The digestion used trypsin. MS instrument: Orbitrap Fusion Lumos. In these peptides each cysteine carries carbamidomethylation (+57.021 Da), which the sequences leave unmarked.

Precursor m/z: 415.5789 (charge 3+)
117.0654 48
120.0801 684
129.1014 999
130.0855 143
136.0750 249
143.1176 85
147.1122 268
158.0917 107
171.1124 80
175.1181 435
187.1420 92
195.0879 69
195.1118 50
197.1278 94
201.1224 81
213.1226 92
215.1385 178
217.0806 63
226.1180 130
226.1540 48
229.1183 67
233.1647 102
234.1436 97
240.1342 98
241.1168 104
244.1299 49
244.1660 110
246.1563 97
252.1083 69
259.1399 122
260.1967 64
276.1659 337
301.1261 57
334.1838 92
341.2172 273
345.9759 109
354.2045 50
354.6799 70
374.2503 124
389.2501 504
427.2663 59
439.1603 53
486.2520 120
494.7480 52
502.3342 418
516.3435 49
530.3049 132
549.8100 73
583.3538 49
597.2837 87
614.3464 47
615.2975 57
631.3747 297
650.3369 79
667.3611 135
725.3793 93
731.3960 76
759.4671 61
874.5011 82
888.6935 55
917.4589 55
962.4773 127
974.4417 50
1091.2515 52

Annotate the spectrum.
175.1181	y1 +R
276.1659	y2 +T
389.2501	y3 +I
502.3342	y4 +I
631.3747	y5 +E
759.4671	y6 +K
874.5011	y7 +D
486.2520	b4
614.3464	b5 +K
158.0917	y1-NH3
259.1399	y2-NH3
549.8100	y9-H2O^2
240.1342	b2-H2O
241.1168	b2-NH3
354.2045	b3-NH3
725.3793	b6-H2O

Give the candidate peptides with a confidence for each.
KELDKEIITR - firm, 99%